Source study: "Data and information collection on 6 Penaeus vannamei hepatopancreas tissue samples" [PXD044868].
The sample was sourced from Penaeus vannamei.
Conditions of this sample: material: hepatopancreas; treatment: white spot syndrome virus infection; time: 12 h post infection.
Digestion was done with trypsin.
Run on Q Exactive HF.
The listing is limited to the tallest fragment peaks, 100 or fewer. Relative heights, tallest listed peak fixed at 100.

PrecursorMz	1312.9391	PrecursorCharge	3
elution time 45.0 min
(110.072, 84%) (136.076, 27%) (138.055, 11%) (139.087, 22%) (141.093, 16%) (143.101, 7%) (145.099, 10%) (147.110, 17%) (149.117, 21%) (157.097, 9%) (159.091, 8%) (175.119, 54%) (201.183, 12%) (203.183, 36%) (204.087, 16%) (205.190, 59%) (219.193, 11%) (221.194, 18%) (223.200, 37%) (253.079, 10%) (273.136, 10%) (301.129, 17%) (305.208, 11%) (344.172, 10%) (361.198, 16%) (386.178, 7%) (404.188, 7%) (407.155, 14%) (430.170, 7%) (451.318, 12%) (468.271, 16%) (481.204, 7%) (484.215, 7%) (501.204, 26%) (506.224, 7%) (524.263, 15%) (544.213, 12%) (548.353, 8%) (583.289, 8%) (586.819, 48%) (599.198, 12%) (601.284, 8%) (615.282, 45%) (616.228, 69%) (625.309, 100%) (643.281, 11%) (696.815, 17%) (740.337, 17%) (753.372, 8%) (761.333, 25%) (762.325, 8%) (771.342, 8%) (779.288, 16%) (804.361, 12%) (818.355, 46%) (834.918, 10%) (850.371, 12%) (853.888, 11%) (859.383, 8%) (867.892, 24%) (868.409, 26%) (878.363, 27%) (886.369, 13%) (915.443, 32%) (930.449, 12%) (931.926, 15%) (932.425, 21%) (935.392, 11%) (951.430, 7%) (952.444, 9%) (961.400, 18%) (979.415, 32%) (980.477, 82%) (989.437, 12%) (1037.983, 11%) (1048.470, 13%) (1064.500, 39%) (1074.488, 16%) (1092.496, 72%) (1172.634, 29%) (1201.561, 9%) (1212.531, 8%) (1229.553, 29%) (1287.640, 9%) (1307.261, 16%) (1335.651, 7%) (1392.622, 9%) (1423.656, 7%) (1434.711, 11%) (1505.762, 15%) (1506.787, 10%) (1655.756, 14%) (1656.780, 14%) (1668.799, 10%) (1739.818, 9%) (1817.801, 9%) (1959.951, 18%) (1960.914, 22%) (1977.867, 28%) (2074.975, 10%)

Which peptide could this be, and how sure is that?
NDRDDYVTIHYENVQDGYAYAFDK[+304.2054]DTYWR
Confidence: very high, 99%
Alternatives: none in contention

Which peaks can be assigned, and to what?
110.07  imm H
136.08  imm Y
159.09  imm W
175.12  y1
273.14  HY-CO internal
301.13  HY internal
344.17  y2-NH3
361.20  y2
386.18  b3
407.16  YEN internal
430.17  HYE internal
481.20  b8-H2O++
501.20  b4
506.22  YENV internal
524.26  y3
544.21  HYEN internal
586.82  y6++
599.20  b5-NH3
615.28  b10++
616.23  b5
625.31  y4
696.82  b11++
740.34  y5
761.33  b12++
779.29  b6
818.36  b13++
834.92  y10++
850.37  a7
859.38  b14-NH3++
867.89  b14++
878.36  b7
931.93  b15++
932.43  b15++ isotope
961.40  b8-H2O
979.42  b8
980.48  y13++
989.44  b16++
1037.98  y14++
1064.50  a9
1074.49  b9-H2O
1092.50  b9
1172.63  y6
1201.56  a10
1212.53  b10-NH3
1229.55  b10
1287.64  y7
1307.26  precursor-NH3+++
1392.62  b11
1434.71  y8
1505.76  y9
1656.78  b25++
1668.80  y10
1959.95  y13
1977.87  b16
2074.98  y14

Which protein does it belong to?
Metalloendopeptidase (C7M84_020532, A0A3R7QAF3), residues 166 to 194.